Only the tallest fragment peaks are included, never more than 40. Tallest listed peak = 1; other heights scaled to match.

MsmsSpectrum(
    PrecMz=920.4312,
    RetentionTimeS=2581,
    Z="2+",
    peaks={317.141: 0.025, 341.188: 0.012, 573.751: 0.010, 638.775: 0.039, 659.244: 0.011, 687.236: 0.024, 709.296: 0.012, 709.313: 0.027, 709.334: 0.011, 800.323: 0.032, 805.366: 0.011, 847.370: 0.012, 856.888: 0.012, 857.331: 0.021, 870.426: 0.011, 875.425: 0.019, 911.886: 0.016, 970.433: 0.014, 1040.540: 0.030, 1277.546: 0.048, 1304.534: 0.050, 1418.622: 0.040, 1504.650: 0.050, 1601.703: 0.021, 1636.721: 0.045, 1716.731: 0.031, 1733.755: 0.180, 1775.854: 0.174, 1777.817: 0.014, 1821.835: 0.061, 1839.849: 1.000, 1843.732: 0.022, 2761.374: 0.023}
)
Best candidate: SADM(+15.99)EHLGIMGPMIHGK 0.90
Molecular formula: C77H126N22O24S3
Monoisotopic mass: 1838.8477 Da
Precursor error: +0.1 ppm
Matched intensity: 57%
Measured neutral mass: 1838.848 Da
Order not shown by the fragments: S1-H6, M10-I14
Assigned peaks: 341.188 -> y3 | 659.244 -> a6 | 687.236 -> b6 | 800.323 -> b7 | 847.370 -> b16++ | 857.331 -> b8 | 870.426 -> y8 | 970.433 -> b9 | 1040.540 -> y10 | 1636.721 -> b15 | 1839.849 -> precursor

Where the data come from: Protein digestion was performed with trypsin. Instrument | timsTOF Pro.